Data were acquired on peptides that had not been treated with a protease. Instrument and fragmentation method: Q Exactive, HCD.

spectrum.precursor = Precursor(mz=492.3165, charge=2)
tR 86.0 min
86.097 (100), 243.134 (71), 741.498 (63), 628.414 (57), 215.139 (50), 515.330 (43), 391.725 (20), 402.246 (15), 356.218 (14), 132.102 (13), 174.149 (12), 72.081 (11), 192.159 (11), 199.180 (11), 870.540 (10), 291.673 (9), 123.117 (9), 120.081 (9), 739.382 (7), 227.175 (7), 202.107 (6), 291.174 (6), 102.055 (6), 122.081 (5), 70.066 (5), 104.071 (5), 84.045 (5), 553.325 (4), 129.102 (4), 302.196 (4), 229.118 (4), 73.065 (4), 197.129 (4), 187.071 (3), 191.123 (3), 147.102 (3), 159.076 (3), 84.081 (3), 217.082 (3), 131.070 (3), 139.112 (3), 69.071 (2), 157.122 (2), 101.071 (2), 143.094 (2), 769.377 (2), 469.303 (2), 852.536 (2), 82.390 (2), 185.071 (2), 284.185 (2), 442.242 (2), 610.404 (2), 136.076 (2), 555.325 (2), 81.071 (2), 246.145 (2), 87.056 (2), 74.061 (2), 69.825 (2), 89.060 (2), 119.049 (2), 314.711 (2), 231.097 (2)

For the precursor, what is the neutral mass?
982.618 Da, where the mass equals 2 times (m/z − 1.00728).

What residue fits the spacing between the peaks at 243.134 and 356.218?
A difference of 113.084 is observed; it matches leucine or isoleucine (L/I), residue mass 113.084.

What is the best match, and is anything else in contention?
1. LEILINRL	strong

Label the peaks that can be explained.
Imm-L/I at 86.097 | b2 at 243.134 | y6 at 741.498 | y5 at 628.414 | a2 at 215.139 | y4 at 515.330 | y3 at 402.246 | b3 at 356.218 | y1 at 132.102 | int IL-CO at 199.180 | y7 at 870.540 | int IL at 227.175 | Imm-E at 102.055 | Imm-E-H2O at 84.045 | b4 at 469.303 | b7 at 852.536 | Imm-N at 87.056 | y5++ at 314.711

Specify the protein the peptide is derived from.
Centromere protein K (CENPK, Q9BS16), residues 216 to 223.